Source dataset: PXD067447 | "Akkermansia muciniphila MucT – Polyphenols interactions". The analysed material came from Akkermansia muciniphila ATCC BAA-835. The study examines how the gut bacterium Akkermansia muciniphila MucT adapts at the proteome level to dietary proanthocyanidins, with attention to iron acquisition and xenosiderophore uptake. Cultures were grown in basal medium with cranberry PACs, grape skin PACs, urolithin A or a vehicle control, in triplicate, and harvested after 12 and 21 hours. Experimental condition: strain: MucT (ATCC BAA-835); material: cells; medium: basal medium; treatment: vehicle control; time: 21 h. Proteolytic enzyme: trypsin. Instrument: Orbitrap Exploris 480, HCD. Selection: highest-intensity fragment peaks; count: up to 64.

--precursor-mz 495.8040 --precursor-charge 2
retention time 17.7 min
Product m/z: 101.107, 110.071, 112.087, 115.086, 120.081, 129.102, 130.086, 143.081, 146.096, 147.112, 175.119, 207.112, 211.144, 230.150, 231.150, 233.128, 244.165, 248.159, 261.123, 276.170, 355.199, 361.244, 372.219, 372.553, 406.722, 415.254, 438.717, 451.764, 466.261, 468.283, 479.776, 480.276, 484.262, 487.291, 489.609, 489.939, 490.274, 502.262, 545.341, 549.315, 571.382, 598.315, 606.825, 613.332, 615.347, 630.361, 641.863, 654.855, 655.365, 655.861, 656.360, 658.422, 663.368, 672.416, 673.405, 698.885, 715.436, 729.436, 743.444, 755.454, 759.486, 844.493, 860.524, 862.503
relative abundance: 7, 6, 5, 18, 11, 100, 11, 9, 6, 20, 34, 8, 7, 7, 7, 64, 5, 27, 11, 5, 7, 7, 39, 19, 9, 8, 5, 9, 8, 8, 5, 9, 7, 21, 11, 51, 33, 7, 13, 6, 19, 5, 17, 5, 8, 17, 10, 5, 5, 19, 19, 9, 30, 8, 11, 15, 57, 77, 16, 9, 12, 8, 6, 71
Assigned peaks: y1 at 147.112; y2 at 248.159; y3 at 361.244; y5 at 571.382; y7 at 715.436; y8 at 862.503; b2 at 276.170; b6 at 630.361; b7 at 743.444; b8 at 844.493; y1-H2O at 129.102; y1-NH3 at 130.086; y2-H2O at 230.150; b6-NH3 at 613.332; a1 at 101.107; precursor-NH3 2+ at 487.291; int GSPL at 355.199; F immonium at 120.081
Potential peptides:
* KFGSPLITK [firm]
Theoretical neutral mass: 989.5910 Da | Cleavages seen: 6 of 8 | Protein: Chaperonin GroEL (groEL, B2UKV8) | Location: 42-50 | Organism: Akkermansia muciniphila | Measured neutral mass: 989.593 Da | Order taken from the database: G3-S4, P5-L6